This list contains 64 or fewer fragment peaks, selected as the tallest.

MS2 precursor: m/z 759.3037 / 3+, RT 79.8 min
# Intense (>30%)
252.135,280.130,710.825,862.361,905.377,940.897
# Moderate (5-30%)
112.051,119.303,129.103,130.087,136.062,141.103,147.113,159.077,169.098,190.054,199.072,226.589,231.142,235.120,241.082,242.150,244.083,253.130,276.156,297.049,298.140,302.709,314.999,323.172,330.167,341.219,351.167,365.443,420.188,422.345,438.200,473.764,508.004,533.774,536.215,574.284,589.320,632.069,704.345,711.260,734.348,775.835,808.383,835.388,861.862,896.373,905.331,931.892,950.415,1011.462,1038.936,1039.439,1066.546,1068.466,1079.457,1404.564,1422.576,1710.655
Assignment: ES[Phospho]VASGDDRAEEDMDEAIEK
Est. probability: 0.98
Formula: C86H139N24O44PS
Monoisotopic mass: 2274.8835 Da
Matched intensity: 42%
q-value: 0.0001
Source protein: Microtubule-associated protein 1B (MAP1B, P46821)
Position in protein: 991-1010
Order not shown by the fragments: E1-S2, G6-D7, D8-E11, E16-I18
Ion assignments: y1-H2O at 129.10 | y1-NH3 at 130.09 | y1 at 147.11 | b2-H3PO4 at 199.07 | y2 at 276.16 | b2 at 297.05 | b3-H3PO4 at 298.14 | y5 at 589.32 | y6 at 704.35 | y13++ at 775.84 | y7 at 835.39 | y15++ at 861.86 | y15++ 13C at 862.36 | y16-H2O++ at 896.37 | y16++ at 905.38 | y17-H2O++ at 931.89 | y17++ at 940.90 | y8 at 950.42 | y9 at 1079.46

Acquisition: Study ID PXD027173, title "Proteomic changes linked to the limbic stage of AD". The biological material was derived from Homo sapiens. Experimental condition: material: brain tissue, hippocampal formation; clinical group: Alzheimer's disease (Braak stage III-IV); extract: Fe(III)-IMAC phosphopeptide enrichment. Digestion of the proteins employed trypsin. Which instrument and fragmentation? Q Exactive HF and HCD.